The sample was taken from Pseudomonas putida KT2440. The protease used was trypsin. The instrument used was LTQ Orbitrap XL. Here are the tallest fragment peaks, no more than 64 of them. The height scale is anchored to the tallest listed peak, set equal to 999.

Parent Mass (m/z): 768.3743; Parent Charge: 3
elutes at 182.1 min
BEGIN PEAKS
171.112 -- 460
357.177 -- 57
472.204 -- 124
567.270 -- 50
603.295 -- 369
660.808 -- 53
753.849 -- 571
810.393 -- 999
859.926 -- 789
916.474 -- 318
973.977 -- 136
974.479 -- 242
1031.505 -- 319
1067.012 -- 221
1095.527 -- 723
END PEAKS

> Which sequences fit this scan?
LGADDLVIWDARGPQEFSGEK (confidence 90%)

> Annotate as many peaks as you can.
m/z 171.112: b2
m/z 357.177: b4
m/z 472.204: b5
m/z 567.270: y5
m/z 603.295: y11++
m/z 660.808: y12++
m/z 753.849: y13++
m/z 810.393: y14++
m/z 859.926: y15++
m/z 916.474: y16++
m/z 973.977: y17++
m/z 974.479: y17++ iso1
m/z 1031.505: y18++
m/z 1067.012: y19++
m/z 1095.527: y20++

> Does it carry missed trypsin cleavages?
1 missed: after R12.

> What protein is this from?
Sulfurtransferase (rhdA, Q88DC0), residues 156 to 176.

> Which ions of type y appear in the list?
y5, y11, y12, y13, y14, y15, y16, y17, y18, y19 and y20.